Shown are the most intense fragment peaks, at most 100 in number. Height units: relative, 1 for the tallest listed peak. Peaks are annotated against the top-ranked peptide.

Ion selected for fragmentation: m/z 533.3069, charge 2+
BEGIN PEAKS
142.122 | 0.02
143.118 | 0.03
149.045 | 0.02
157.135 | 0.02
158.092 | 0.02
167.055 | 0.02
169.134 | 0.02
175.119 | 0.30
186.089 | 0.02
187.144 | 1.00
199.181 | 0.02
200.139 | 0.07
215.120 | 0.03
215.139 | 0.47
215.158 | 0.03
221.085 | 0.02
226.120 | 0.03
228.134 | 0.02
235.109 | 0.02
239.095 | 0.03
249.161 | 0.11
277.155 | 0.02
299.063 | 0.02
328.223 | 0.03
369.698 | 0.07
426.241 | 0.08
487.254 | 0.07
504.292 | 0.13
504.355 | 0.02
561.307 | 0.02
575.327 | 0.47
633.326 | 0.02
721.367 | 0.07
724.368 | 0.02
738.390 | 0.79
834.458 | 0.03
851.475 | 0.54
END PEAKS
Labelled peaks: y1+ +R 175.119, y4+ +SNK 504.292, y5+ +A 575.327, y6+ +Y 738.390, y6++ 369.698, y7+ +I 851.475, y7++ 426.241, b2+ +TL 215.139, b3+ +I 328.223, y1-NH3+ 158.092, y6-NH3+ 721.367, a2+ 187.144, YA internal 235.109, IY-CO internal 249.161, IY internal 277.155
Candidate sequences:
1. TLIYASNKR [near certain, 98%]
Modified residues: none | Theoretical neutral mass: 1064.5978 Da | Precursor mass error: +1.3 ppm | Share of listed intensity explained: 88% | Bonds covered: 5 of 8 | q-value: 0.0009 | Protein's organism: Equus caballus | Observed mass: 1064.599 Da | Order not shown by the fragments: T1-L2, S6-K8

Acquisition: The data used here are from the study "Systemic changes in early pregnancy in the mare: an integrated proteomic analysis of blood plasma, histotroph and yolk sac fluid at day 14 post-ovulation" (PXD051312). Sample source (organism): Equus caballus. The study examines systemic proteome changes in early equine pregnancy by comparing blood plasma from pregnant and non-pregnant Thoroughbred mares at day 14 after ovulation. Plasma results were aligned with proteomes of uterine fluid (histotroph) and conceptus yolk sac fluid from 14-day pregnant mares. The protease used was trypsin. The data were collected using HCD fragmentation.